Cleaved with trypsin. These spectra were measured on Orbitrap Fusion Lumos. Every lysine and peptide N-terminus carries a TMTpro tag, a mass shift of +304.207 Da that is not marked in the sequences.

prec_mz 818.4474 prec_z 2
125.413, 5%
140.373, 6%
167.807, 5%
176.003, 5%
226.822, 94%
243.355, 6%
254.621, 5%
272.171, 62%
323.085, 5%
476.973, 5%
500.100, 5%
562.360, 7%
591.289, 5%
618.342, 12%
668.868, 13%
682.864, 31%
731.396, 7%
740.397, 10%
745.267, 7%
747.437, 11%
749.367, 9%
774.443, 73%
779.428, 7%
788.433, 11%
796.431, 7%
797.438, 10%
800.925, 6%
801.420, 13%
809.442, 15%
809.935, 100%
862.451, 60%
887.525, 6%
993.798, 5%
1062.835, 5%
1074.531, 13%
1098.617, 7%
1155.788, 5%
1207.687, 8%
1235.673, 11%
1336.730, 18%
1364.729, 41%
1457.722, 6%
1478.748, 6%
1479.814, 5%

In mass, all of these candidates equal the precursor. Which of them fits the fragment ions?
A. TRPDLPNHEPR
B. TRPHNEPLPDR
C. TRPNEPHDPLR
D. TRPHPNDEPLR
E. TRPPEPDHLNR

Final answer: A, TRPDLPNHEPR. Count of matched b and y ions: 13 for A, 3 for B, 3 for C, 3 for D and 3 for E.

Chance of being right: 99%
Peaks accounted for:
mz,ion
272.171,y2
749.367,y6
862.451,y7
1074.531,y9
562.360,b2
774.443,b4
887.525,b5
1098.617,b7
1235.673,b8
618.342,b8²⁺
1364.729,b9
682.864,b9²⁺
731.396,b10²⁺
1207.687,a8
1336.730,a9
809.442,precursor-H2O²⁺
809.935,precursor-NH3²⁺